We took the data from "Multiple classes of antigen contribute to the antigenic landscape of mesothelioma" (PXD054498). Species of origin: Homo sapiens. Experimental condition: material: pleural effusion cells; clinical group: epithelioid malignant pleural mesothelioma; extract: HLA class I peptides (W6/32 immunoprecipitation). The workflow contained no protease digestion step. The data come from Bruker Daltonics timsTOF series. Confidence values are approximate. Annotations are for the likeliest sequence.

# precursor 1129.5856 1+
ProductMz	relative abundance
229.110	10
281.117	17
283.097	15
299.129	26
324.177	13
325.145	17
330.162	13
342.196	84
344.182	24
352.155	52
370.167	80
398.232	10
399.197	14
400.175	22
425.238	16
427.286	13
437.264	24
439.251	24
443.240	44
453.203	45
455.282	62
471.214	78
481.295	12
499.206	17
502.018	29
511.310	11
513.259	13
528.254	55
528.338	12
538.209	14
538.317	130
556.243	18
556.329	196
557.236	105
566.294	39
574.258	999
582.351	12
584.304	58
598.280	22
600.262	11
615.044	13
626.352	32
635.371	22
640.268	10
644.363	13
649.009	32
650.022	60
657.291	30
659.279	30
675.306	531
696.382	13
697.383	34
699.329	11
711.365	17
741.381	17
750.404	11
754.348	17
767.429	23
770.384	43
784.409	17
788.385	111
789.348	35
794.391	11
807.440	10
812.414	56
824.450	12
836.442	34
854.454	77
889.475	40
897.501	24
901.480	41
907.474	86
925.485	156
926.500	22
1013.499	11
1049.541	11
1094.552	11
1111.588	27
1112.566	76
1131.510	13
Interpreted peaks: 229.110 b2, 281.117 int. PNS-H2O, 299.129 int. PNS, 342.196 b3, 370.167 int. PNSA, 400.175 int. TPNS, 427.286 a4, 455.282 b4, 528.338 a5, 538.317 b5-H2O, 556.243 y5-H2O, 556.329 b5, 557.236 y5-NH3, 574.258 y5, 635.371 b6-H2O, 657.291 y6-H2O, 675.306 y6, 750.404 b7-NH3, 767.429 b7, 770.384 y7-H2O, 788.385 y7, 836.442 b8-H2O, 854.454 b8, 897.501 a9, 901.480 y8, 907.474 b9-H2O, 925.485 b9, 926.500 b9+i, 1111.588 p-H2O, 1112.566 p-NH3
Possible sequences: {"EVIITPNSAW": "99%"}
Chemical formula: C52H80N12O16 | Precursor error: -2.8 ppm | Explained intensity: 72% | Backbone bonds with an ion: 7 of 9 | Organism: Homo sapiens | Observed mass: 1128.578 Da